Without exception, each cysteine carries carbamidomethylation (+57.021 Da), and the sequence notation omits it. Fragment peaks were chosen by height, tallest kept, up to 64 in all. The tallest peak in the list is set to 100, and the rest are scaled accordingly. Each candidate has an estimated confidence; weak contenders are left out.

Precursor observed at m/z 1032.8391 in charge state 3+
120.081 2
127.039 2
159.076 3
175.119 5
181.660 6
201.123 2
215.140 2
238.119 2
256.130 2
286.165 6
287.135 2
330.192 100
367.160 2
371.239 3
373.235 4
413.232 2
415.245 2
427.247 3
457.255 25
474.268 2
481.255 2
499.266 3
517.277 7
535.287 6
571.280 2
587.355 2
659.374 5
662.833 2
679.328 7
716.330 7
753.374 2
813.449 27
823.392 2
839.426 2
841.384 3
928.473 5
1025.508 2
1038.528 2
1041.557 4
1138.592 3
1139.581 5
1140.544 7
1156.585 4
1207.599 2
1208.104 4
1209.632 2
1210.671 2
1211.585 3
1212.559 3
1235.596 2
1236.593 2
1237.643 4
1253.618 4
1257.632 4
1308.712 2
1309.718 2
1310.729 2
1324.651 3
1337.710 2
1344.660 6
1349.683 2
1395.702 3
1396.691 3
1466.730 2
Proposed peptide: TTDVLTHAWDLAAATGQSTDLDPELAVER
Match confidence: 99%
Molecular formula: C133H210N36O49 | Calculated monoisotopic mass: 3095.5047 Da | Precursor error: -3.0 ppm | Matched intensity: 26% | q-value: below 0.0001 | Species: Mycobacterium tuberculosis | Order taken from the database: T1-A8, T15-Q17, P23-E24, A26-E28
Assignments: 175.119 [y1] | 287.135 [y2-NH3] | 474.268 [y4] | 587.355 [y5] | 662.833 [b12++] | 813.449 [y7] | 839.426 [b8] | 928.473 [y8] | 1025.508 [b9] | 1041.557 [y9] | 1140.544 [b10] | 1156.585 [y10] | 1235.596 [b11-H2O] | 1236.593 [b11-H2O M+1] | 1253.618 [b11] | 1257.632 [y11] | 1324.651 [b12] | 1344.660 [y12] | 1395.702 [b13] | 1466.730 [b14]

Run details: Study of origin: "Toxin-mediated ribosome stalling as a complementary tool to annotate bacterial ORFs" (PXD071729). Sample origin: Mycobacterium tuberculosis H37Rv. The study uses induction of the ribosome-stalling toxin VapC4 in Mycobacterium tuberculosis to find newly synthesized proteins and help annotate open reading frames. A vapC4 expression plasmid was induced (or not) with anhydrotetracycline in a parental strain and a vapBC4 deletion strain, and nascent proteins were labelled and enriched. The digestion used trypsin. Instrument used: Orbitrap Eclipse.